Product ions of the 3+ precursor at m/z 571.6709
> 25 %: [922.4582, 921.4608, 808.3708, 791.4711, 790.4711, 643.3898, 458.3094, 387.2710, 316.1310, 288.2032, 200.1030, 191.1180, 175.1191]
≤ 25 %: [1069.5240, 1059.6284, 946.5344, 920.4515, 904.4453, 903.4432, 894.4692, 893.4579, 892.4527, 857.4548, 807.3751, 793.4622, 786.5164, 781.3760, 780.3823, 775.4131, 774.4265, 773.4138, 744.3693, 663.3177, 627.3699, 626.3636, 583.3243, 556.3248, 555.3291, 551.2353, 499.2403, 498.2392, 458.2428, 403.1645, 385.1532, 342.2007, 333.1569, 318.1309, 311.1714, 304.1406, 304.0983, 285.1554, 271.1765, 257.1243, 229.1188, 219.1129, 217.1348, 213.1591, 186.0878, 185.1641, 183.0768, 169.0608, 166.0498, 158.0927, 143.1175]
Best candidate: AQIVELLC[+57.0215]VVEALKK
Probability: 90%
PTMs: carbamidomethylation on C8
Calculated mass: 1711.9906 Da
Error: +0.1 ppm
Bond coverage: 4 of 14
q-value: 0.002
Protein: CD2 associated protein (CD2AP, A0A3Q1ME19)
Residues: 715-729
Taxon: Bos taurus
Residues whose order the peaks leave open: A1-Q2, I3-L6, V9-K15
Fragment assignments: 183.0768 b2-17, 200.1030 b2, 786.5164 y7, 946.5344 y8, 1059.6284 y9
Probably co-isolated: FPAM[+15.9949]SLSGLFANAVLR, charge 3, m/z 570.64; its peaks: 175.1191 y1, 288.2032 y2, 387.2710 y3, 458.3094 y4, 643.3898 y6, 663.3177 b6, 807.3751 b8, 920.4515 b9

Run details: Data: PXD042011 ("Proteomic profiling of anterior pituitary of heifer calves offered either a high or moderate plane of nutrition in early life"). Sample origin: Bos taurus. Frozen pituitary tissue was bead-homogenised and the protein extracted, then digested with the PreOmics iST kit. Label-free LC-MS/MS used an M-Class UPLC coupled to a Q Exactive HF-X in random order. Proteins were quantified with MaxQuant. Sample conditions: material: anterior pituitary; time: 21 weeks of age. Cleavage enzyme: trypsin. How were the ions fragmented? By HCD.